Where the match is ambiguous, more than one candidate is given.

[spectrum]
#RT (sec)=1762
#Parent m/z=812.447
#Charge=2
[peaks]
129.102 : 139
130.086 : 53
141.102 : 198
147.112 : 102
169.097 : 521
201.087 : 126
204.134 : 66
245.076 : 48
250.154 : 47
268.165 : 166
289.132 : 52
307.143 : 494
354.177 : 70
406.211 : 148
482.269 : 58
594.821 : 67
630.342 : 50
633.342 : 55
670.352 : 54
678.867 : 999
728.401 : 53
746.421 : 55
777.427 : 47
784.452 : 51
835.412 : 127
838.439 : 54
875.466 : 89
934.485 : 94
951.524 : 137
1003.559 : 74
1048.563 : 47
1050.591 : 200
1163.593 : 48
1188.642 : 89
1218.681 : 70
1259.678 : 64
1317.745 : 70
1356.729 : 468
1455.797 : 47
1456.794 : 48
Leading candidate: APVPAGQKELNIVC[Carbamidomethyl]K
Probability: 99%
Modifications: carbamidomethylation on C14
Monoisotopic mass: 1622.8814 Da
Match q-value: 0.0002
Stretches of unproven order: A1-P2, G6-Q7, N11-I12
Peaks accounted for: 129.102 -> y1-H2O, 130.086 -> y1-NH3, 141.102 -> a2, 147.112 -> y1, 169.097 -> b2, 250.154 -> b3-H2O, 268.165 -> b3, 289.132 -> y2-H2O, 307.143 -> y2, 354.177 -> internal-PAGQ, 406.211 -> y3, 482.269 -> internal-PAGQK, 594.821 -> y10++, 630.342 -> y11++, 633.342 -> y5, 670.352 -> y12-NH3++, 678.867 -> y12++, 728.401 -> y13++, 746.421 -> y6, 875.466 -> y7, 1003.559 -> y8, 1188.642 -> y10, 1218.681 -> b12, 1259.678 -> y11, 1317.745 -> b13, 1356.729 -> y12, 1455.797 -> y13, 1456.794 -> y13 M+1

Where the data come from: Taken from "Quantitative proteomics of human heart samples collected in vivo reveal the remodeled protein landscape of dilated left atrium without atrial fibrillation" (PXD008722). This sample is of Homo sapiens origin. The sample: material: right atrium biopsy; clinical group: mitral valve regurgitation; fraction: 1. The proteins underwent trypsin digestion. Fragment spectra were generated by HCD and measured on Q Exactive.